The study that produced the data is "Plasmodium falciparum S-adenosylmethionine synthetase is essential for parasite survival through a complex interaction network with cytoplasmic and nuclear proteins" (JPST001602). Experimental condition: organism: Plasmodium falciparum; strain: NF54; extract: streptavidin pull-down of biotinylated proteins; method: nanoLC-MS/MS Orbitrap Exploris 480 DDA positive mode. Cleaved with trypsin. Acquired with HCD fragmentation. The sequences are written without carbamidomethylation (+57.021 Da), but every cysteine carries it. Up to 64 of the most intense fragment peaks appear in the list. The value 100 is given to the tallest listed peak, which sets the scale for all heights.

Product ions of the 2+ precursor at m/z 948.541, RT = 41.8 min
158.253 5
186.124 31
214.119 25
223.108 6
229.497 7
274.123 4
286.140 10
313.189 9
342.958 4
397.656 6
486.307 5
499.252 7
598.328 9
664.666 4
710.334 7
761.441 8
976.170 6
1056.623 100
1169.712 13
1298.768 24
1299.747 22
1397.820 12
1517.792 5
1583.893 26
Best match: NVVGEVEIPVVFQTPIR
Est. probability: 90%
Mods: none | Elemental formula: C87H142N22O25 | Calculated mass: 1895.0516 Da | Intensity explained: 81% | Cleavages seen: 8 of 16 | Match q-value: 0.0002 | Neutral mass: 1895.067 Da | Order not shown by the fragments: N1-V2, G4-E5, P9-V11, F12-Q13, T14-R17
Fragment matches: y4+ 486.307, y6+ 761.441, y9+ 1056.623, y10+ 1169.712, y11+ 1298.768, y12+ 1397.820, y14+ 1583.893, b2+ 214.119, b3+ 313.189, b5+ 499.252, b6+ 598.328, b7-NH3+ 710.334, a2+ 186.124, VGE internal 286.140